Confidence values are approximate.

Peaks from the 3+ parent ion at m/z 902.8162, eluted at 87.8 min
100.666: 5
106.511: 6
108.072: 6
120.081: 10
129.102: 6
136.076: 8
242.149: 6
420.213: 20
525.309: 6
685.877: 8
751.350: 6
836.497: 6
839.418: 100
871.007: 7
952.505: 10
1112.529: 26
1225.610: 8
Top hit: LKDQVLLEGEAATLLC[+57.0215]LPAAC[+57.0215]PAPR
ID confidence: 60%
Also possible: something unlisted, probability 40%
Precursor neutral mass: 2705.427 Da
Peak identities: y(8) at 839.418, y(10) at 1112.529, y(8)++ at 420.213, y(9) at 952.505, y(11) at 1225.610

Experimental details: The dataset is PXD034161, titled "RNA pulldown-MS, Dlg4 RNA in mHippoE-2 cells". Organism of origin: Mus musculus. Experimental condition: strain: mHippoE-2; material: hippocampal cell line lysate; extract: RNA pulldown, streptavidin-agarose, biotin elution. Proteins were digested with trypsin. Tandem mass spectra were obtained on Q Exactive HF.